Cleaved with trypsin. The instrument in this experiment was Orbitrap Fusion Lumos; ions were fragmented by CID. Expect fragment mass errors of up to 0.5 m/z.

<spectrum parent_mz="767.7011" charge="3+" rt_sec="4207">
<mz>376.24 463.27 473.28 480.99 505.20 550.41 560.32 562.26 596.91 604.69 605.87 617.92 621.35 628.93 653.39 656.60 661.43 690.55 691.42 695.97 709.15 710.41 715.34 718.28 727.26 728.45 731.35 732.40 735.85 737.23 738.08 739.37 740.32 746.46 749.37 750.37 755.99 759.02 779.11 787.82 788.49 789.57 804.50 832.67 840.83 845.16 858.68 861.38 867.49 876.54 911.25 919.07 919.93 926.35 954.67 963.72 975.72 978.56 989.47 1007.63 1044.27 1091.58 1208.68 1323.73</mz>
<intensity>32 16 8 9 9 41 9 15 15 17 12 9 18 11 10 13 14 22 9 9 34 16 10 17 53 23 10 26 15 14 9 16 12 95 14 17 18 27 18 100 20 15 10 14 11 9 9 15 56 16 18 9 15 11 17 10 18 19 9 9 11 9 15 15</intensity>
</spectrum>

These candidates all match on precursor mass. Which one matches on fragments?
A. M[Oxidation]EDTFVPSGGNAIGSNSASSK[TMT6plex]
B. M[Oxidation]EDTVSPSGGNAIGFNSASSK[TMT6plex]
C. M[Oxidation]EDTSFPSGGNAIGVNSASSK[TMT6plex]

Candidate C.

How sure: 99%
Ion assignments:
787.82: y15++
867.49: b18-H2O++
727.26: b6
550.41: y3
709.15: b6-H2O
376.24: y1
728.45: b6 iso1
978.56: y8
911.25: b8
621.35: y4
463.27: y2
876.54: b18++
739.37: y14++
919.93: b19++
861.38: y16++
596.91: b12-H2O++
840.83: b17++
653.39: b13-H2O++
695.97: y13++
1091.58: y9